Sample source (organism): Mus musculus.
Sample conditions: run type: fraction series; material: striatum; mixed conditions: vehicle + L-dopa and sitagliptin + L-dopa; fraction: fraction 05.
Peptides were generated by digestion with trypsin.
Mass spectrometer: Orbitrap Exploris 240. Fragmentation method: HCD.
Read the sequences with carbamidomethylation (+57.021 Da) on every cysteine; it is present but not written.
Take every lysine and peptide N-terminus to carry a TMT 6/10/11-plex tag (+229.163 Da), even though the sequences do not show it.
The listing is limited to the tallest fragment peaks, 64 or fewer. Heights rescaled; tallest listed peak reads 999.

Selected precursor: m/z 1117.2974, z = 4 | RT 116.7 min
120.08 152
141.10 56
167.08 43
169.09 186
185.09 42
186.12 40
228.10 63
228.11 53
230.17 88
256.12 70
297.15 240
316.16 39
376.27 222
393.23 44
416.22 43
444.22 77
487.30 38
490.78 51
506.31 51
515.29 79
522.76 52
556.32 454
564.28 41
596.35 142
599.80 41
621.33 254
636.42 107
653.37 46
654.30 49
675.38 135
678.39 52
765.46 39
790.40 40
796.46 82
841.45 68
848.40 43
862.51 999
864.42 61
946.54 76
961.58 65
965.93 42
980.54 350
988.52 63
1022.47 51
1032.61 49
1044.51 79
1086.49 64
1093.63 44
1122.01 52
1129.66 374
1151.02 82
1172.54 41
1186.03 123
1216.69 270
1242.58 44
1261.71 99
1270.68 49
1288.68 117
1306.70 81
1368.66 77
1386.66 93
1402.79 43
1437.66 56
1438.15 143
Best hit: YLN(deam)QDYETLRNECLEAGALFQDPSFPALPSSLGYK
Assignment confidence: 90%
Error: -13.2 ppm | Backbone bonds with an ion: 15 of 34 | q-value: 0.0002 | Protein match: Calpain-2 catalytic subunit (Capn2, O08529) | Residues: 27-61 | Organism: Mus musculus | Observed mass: 4465.160 Da
Peak assignments: {"376.27": "y1", "596.35": "y3", "796.46": "y5", "980.54": "y7", "490.78": "y7(2+)", "1093.63": "y8", "1261.71": "y10", "393.23": "b1", "506.31": "b2", "621.33": "b3", "864.42": "b5", "1086.49": "b15(2+)", "1122.01": "b16(2+)", "1186.03": "b18(2+)", "1242.58": "b19(2+)", "1437.66": "b22(2+)", "316.16": "internal FPA", "120.08": "imm. F", "230.17": "whole tag"}